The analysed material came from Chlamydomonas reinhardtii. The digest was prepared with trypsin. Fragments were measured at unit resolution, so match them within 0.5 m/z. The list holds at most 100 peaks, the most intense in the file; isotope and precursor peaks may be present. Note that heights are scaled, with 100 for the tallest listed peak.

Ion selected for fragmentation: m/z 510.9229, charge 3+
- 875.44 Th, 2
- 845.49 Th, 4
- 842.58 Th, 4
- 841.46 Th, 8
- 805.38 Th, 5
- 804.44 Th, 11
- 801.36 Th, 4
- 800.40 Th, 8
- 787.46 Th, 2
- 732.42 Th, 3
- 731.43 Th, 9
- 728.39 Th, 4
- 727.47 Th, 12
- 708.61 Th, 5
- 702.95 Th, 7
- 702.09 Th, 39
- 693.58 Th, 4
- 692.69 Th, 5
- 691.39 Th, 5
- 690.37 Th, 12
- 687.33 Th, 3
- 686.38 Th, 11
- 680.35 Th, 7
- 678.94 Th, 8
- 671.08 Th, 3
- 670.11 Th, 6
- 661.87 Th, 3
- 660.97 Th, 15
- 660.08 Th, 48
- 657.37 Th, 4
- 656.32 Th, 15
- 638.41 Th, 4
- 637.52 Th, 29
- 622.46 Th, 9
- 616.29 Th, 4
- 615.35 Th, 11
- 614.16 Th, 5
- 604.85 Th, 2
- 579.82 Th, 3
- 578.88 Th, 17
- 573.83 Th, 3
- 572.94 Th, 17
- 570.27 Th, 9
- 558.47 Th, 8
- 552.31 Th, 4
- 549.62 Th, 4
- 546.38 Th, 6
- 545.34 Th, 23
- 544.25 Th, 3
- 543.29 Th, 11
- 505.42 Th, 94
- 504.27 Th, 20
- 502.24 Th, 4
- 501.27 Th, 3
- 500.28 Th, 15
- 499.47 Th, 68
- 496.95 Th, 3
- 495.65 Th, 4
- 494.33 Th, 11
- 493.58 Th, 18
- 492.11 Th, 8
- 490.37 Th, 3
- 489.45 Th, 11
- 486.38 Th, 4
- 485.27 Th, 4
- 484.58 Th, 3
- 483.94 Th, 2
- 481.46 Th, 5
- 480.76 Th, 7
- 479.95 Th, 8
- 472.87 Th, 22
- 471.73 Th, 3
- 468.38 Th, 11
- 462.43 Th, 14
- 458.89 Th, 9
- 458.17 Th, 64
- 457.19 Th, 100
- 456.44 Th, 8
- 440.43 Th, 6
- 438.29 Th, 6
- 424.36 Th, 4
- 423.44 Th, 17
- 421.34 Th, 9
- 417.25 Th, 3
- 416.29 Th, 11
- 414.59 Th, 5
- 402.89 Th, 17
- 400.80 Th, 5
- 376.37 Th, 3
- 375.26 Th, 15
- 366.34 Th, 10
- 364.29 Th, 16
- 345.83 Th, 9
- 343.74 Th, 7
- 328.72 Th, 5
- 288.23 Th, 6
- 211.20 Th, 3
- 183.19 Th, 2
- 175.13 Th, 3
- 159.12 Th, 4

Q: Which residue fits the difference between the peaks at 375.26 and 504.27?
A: Peak-to-peak difference 129.01; matches glutamate (E), residue mass 129.04.

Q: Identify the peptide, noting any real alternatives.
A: RGAEELANWESLR
Confidence: very high, 99%

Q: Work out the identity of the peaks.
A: 159.12 imm(W), 175.13 y1, 288.23 y2, 328.72 b6++, 345.83 y5++, 364.29 b7++, 375.26 y3, 376.37 y3 isotope, 402.89 y6++, 421.34 b8++, 504.27 y4, 543.29 b5, 544.25 b5 isotope, 578.88 b10++, 622.46 b11++, 656.32 b6, 657.37 b6 isotope, 690.37 y5, 691.39 y5 isotope, 727.47 b7, 728.39 b7 isotope, 804.44 y6, 805.38 y6 isotope, 841.46 b8, 842.58 b8 isotope, 875.44 y7

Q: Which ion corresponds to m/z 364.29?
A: m/z 364.29, ion b7++, the first 7 residues (RGAEELA), charge 2+.

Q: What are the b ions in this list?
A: b5, b6, b7, b8, b10 and b11.

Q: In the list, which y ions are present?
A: y1, y2, y3, y4, y5, y6 and y7.